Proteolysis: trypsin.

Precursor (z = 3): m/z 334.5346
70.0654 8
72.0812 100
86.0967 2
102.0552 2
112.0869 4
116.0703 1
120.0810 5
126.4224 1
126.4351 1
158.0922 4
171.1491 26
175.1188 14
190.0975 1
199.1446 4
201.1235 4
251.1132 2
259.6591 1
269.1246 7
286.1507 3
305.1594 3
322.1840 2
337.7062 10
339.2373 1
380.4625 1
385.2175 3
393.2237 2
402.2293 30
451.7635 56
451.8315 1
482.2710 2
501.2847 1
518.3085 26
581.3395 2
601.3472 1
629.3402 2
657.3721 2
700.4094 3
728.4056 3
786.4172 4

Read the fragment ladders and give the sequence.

The neutral mass calculated from the precursor m/z 334.5346 and charge 3+ is 1000.582 Da.

y ladder (C-terminus first), start = water + proton (19.018):
y1 175.1188: +156.1010 = R
y2 322.1840: +147.0652 = F
y4 518.3085: +196.1245 = a gap that could be P + V
Gap between the last y ion and the whole peptide (MH+): 483.28 = a stretch that the mass alone does not identify

b-ion ladder, read starting at the N-terminus, from a single proton (1.007):
b2 199.1446: +198.1373 = a gap consistent with V + V
b ion 581.3395: +382.1949 = a stretch that the mass alone does not identify
Subtracting water and the last b ion from MH+: 402.24 = a stretch that the mass alone does not identify

Given the precursor mass, the b ion at 199.1446 and the y ion at 518.3085 break bonds that are 285.14 apart: a gap that could be E + R, or V + W
Given the precursor mass, the b ion at 581.3395 and the y ion at 518.3085 break bonds that are 97.05 apart: P
Given the precursor mass, the b ion at 581.3395 and the y ion at 322.1840 break bonds that are 99.07 apart: V

Together the steps give <198.1373><285.14>PVFR, with each open stretch written as its mass.

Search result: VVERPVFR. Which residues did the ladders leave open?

198.1373: VV, 198.137 by calculation
285.14: ER, 285.144 by calculation
Total: 1000.582 Da calculated, 1000.582 Da from the precursor.

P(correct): 0.99
Ions assigned: Imm-V = 72.0812, y7++ = 451.7635, y6++ = 402.2293, y4 = 518.3085, a2 = 171.1491, y1 = 175.1188, y5++ = 337.7062, Imm-P = 70.0654, Imm-F = 120.0810, Imm-R-NH3 = 112.0869, b2 = 199.1446, y6-NH3 = 786.4172, y1-NH3 = 158.0922, y2-NH3 = 305.1594, internal-VER = 385.2175, internal-ER = 286.1507, y6-H2O++ = 393.2237, internal-VERP = 482.2710, Imm-E = 102.0552, y2 = 322.1840, b5 = 581.3395, y4-NH3 = 501.2847, y4++ = 259.6591